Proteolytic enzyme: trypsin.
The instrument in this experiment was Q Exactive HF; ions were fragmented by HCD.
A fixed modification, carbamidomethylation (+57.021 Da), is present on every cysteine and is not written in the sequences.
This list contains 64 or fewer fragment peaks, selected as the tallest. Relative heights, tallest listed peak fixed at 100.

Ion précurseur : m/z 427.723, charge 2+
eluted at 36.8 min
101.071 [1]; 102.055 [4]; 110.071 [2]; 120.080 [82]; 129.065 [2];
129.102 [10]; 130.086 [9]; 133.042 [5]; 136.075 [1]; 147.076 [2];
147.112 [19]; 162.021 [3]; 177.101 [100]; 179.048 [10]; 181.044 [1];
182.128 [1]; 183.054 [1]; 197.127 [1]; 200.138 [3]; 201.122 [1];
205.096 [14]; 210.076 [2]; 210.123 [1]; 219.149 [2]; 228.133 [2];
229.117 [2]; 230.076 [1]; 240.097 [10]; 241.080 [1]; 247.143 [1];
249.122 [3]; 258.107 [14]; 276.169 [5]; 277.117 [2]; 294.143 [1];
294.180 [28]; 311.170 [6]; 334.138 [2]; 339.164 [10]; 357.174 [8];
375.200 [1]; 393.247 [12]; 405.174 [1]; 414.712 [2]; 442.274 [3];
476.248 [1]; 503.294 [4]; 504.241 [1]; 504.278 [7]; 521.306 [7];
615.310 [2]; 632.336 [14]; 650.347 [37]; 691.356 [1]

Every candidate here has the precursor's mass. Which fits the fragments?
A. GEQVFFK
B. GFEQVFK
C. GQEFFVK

Option B: GFEQVFK.

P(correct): 0.99
Labelled peaks:
101.071,Q immonium
102.055,E immonium
120.080,F immonium
129.102,y1-H2O
130.086,y1-NH3
147.112,y1
177.101,a2
200.138,int(QV-CO)
205.096,b2
219.149,int(VF-CO)
228.133,int(QV)
240.097,int(EQ-H2O)
247.143,int(VF)
249.122,int(FE-CO)
258.107,int(EQ)
276.169,y2-H2O
277.117,int(FE)
294.180,y2
334.138,b3
339.164,int(EQV-H2O)
357.174,int(EQV)
375.200,int(QVF)
393.247,y3
405.174,int(FEQ)
503.294,y4-H2O
504.241,int(FEQV)
504.278,y4-NH3
521.306,y4
632.336,y5-H2O
650.347,y5